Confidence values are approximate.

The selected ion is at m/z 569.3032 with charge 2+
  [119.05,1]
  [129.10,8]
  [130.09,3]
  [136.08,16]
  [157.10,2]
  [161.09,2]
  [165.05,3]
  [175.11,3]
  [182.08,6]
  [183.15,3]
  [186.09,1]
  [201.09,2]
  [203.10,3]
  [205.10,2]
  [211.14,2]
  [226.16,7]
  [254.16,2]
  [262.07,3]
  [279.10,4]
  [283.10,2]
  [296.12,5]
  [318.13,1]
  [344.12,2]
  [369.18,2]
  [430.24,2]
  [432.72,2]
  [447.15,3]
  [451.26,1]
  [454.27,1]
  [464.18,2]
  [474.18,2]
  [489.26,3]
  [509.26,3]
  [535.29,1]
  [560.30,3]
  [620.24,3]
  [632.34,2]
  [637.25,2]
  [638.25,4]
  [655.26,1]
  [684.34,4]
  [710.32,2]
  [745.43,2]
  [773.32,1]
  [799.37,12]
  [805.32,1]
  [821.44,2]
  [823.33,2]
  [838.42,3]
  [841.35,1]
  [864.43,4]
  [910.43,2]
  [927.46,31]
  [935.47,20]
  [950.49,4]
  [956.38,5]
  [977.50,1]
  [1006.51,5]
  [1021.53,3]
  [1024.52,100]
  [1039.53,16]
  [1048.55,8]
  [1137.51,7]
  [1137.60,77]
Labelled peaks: imm. Y 136.08 | y2 161.09 | a2 183.15 | b2 211.14 | internal-PK 226.16 | internal-DY 279.10 | b4 454.27 | b8^2 489.26 | internal-KDYK 535.29 | precursor-H2O^2 560.30 | internal-PKDYK 632.34 | y6 684.34 | b6 745.43 | y7 799.37 | y8-NH3 910.43 | y8 927.46 | y9-H2O 1006.51 | y9 1024.52 | b9 1048.55 | precursor 1137.60
Potential peptides:
#1 IPKDYKTMAA (99%)
Mods: none | Formula: C51H84N12O15S | Theoretical neutral mass: 1136.5900 Da | Precursor mass error: +1.6 ppm | Bonds covered: 7 of 9 | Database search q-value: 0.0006 | Observed mass: 1136.592 Da

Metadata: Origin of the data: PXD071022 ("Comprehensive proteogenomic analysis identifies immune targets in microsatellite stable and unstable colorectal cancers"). The sample under study is from Homo sapiens. Frozen tumour tissue was homogenised and lysed in CHAPS. MHC I complexes were immunoprecipitated with W6/32, eluted with acid and peptides desalted on C18 stage tips. Runs used a nanoLC Aurora 25 cm C18 column with a 106 min gradient on an Orbitrap Ascend in DDA mode. Sample details: material: primary tumor tissue (colon); clinical group: colorectal adenocarcinoma; extract: HLA class I peptides (W6/32 immunoprecipitation). No digest: the peptides were measured without adding a protease. Analysis was carried out on Orbitrap Ascend.